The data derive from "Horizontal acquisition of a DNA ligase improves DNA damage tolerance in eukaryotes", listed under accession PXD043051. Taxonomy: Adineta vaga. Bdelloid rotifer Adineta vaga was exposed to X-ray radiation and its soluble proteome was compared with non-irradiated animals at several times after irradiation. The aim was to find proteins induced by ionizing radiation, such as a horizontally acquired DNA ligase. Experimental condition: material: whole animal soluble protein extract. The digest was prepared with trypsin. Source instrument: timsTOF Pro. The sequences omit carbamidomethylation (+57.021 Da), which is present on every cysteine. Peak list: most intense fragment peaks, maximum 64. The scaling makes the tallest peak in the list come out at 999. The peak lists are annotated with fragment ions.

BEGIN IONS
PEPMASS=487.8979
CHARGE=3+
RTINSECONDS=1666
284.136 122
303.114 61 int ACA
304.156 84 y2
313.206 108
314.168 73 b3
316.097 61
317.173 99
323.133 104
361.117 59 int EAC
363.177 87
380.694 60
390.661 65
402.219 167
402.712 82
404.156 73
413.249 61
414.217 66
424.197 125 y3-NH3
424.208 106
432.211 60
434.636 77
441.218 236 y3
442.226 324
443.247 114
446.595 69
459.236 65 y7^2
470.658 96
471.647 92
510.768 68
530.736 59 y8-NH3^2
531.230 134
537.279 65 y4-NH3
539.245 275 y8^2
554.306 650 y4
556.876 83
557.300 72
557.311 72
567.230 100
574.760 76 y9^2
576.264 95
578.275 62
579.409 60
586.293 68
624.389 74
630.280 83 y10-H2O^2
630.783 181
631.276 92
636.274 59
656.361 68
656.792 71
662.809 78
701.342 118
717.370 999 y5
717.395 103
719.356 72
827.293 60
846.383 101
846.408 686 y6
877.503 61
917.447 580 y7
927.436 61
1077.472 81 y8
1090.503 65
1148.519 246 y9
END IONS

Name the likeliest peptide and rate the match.
LAEACAEYLHER
Reliability: 99%
Could also be: none in contention

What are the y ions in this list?
y2, y3, y4, y5, y6, y7, y8 and y9.